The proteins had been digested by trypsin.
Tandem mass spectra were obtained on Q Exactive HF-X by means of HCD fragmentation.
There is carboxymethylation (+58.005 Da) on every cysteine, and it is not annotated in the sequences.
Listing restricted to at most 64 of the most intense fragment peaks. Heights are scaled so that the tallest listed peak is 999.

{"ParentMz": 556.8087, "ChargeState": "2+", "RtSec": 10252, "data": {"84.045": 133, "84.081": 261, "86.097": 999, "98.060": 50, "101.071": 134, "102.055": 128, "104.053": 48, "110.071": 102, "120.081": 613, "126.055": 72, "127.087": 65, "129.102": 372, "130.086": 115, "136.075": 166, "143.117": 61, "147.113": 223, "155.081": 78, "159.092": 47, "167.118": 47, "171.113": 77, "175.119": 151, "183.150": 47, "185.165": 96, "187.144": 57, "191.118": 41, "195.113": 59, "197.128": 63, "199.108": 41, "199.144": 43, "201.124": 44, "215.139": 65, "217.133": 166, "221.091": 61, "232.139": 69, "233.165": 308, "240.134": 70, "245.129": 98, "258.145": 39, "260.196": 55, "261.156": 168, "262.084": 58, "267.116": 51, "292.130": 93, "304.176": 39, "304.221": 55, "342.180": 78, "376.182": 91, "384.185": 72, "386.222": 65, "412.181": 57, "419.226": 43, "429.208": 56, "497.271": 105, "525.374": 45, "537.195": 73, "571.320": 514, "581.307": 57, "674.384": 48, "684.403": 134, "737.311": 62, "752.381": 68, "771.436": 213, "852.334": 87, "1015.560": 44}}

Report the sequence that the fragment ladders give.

In neutral form, the 2+ precursor at m/z 556.8087 has a mass of 1111.603 Da.

y series (read from the C-terminus; start 19.018, water plus a proton):
y1 147.113: +128.095 = K
y(n) 419.226: +272.113 = an open gap
y(n) 674.384: +255.158 = possibly R + V
y(n) 771.436: +97.052 = P
y(n) 1015.560: +244.124 = possibly F + P, or L/I + M
Subtracting the last y ion from MH+: 97.05 = P

For the b series, read from the N-terminus and start from a proton (1.007):
b2 195.113: +194.106 = a mass that would fit P + P
b3 342.180: +147.067 = F
b(n) 581.307: +239.127 = an open gap

Across the two ladders, b 195.113 to the complement of y 1015.560: 97.06 = P
Across the two ladders, b 581.307 to the complement of y 674.384: 142.07 = a mass that would fit A + A
Across the two ladders, b 581.307 to the complement of y 419.226: 113.08 = L/I

What the steps support is PPFP[142.07 Da]L[272.113 Da]K; they leave the rest open. L = Leu or Ile.

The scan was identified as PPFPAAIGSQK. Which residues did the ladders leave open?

AA weighs 142.074, for the gap of 142.07.
GSQ weighs 272.112, for the gap of 272.113.
Whole peptide: calculated 1111.603 Da, measured 1111.603.

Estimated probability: 0.99
Peak assignments: 84.045 (immonium Q-NH3), 84.081 (immonium K-NH3), 86.097 (immonium L/I), 101.071 (immonium Q), 120.081 (immonium F), 129.102 (y1-H2O), 130.086 (y1-NH3), 147.113 (y1), 167.118 (a2), 195.113 (b2), 240.134 (internal-PAA), 258.145 (y2-NH3), 342.180 (b3), 386.222 (y8^2), 419.226 (y4), 497.271 (internal-PAAIGS), 581.307 (b6), 674.384 (y7), 771.436 (y8), 1015.560 (y10)